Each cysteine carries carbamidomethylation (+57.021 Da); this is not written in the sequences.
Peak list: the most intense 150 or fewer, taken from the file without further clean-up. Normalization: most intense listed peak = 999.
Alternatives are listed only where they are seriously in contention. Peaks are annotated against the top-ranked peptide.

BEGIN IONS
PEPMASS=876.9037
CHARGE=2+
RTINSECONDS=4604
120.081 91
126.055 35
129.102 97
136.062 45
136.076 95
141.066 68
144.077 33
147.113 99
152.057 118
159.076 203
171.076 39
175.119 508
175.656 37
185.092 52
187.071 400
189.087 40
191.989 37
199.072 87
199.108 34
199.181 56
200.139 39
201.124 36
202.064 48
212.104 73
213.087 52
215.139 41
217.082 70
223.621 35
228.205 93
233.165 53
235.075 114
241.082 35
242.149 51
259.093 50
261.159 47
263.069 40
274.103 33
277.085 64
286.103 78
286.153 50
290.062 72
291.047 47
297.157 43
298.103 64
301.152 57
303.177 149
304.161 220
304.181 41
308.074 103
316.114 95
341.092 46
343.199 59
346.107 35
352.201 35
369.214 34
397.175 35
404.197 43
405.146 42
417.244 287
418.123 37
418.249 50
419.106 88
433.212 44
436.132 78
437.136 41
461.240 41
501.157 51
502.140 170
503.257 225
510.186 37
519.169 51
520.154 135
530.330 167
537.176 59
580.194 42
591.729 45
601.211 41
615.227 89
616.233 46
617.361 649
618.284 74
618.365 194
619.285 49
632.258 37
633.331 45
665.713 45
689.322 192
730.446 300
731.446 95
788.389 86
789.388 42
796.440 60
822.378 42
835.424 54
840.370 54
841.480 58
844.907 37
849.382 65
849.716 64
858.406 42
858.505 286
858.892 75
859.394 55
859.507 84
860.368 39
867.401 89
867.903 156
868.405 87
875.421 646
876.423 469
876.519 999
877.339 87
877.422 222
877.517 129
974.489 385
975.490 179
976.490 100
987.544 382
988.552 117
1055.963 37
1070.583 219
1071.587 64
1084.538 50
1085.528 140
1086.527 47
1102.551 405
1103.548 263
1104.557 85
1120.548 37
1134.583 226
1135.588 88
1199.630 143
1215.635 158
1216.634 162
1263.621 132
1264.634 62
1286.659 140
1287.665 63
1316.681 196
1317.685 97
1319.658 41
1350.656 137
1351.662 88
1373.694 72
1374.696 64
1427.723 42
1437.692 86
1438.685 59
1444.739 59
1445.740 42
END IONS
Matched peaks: 175.12: y1 +R, 304.16: y2 +E, 417.24: y3 +I, 530.33: y4 +I, 617.36: y5 +S, 730.45: y6 +I, 858.51: y7 +Q, 987.54: y8 +E, 1134.58: y9 +M[+15.9949], 1263.62: y10 +E, 1350.66: y11 +S, 1437.69: y12 +S, 187.07: b2 +GE, 316.11: b3 +E, 286.15: y2-H2O, 841.48: y7-NH3, 1070.58: y9-CH4SO, 1199.63: y10-CH4SO, 1286.66: y11-CH4SO, 1373.69: y12-CH4SO, 298.10: b3-H2O, 601.21: b6-H2O, 159.08: a2, 844.91: prec-CH4SO 2+, 867.90: prec-H2O 2+, 405.15: internal-M[+15.9949]EQ, 418.25: y3 M+1, 618.37: y5 M+1, 731.45: y6 M+1, 859.51: y7 M+1, 868.41: prec-H2O 2+ M+1, 988.55: y8 M+1, 1071.59: y9-CH4SO M+1, 1135.59: y9 M+1, 1264.63: y10 M+1, 1287.67: y11-CH4SO M+1, 1351.66: y11 M+1, 1374.70: y12-CH4SO M+1, 1438.69: y12 M+1
Assignment: GEESSEM[+15.9949]EQISIIER, 99%
Mods: oxidation on M7 | Mass error: +2.6 ppm | Matched intensity: 37% | Backbone bonds with an ion: 13 of 14 | Protein match: Tyrosine-protein kinase BTK (BTK, Q06187) | Protein positions: 83-97 | Species: Homo sapiens | Residues the ladder does not order: G1-E2

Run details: The biological source of the sample is Homo sapiens. Sample details: strain: MOLM-14; material: cells; genotype: NRAS G12C; extract: multiplexed kinase inhibitor bead enrichment. Digestion protease: trypsin. Setup: Q Exactive HF, HCD.